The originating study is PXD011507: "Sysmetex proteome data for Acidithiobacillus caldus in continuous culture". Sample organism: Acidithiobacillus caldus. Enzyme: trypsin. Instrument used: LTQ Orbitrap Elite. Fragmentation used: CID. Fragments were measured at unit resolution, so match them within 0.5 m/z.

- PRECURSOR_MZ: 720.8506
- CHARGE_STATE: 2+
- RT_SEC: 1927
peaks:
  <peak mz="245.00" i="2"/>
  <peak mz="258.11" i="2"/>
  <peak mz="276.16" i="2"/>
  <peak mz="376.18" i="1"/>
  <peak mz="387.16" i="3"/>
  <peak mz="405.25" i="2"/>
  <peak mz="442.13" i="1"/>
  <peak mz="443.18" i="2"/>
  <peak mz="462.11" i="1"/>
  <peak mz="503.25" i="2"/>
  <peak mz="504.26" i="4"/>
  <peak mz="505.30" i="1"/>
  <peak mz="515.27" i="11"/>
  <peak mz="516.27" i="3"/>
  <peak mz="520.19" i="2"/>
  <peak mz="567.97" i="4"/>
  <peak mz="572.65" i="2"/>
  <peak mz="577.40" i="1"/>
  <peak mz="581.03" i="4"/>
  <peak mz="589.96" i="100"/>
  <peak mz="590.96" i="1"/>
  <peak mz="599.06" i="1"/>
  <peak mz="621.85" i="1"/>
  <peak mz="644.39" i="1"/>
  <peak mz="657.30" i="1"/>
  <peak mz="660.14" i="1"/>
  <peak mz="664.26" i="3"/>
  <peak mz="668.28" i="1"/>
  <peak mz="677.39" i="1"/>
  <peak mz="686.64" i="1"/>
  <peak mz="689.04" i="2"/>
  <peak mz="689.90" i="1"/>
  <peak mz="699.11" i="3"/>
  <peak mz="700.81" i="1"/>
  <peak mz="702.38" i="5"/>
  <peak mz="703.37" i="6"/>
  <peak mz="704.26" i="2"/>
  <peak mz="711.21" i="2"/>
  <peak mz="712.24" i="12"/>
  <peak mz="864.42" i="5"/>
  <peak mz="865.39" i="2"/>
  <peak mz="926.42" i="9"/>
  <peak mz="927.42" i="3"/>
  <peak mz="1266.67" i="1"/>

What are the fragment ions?
276.16 [y(2)], 515.27 [y(5)], 864.42 [y(8)], 589.96 [y(11)^2], 926.42 [b(8)], 258.11 [y(2)-H2O], 581.03 [y(11)-H2O^2], 516.27 [y(5) M+1], 865.39 [y(8) M+1], 927.42 [b(8) M+1]

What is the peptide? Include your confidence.
FDTGRGYEPAATR
Est. probability: 99%
Lower-ranked matches: none found

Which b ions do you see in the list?
b8.

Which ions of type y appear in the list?
y2, y5, y8 and y11.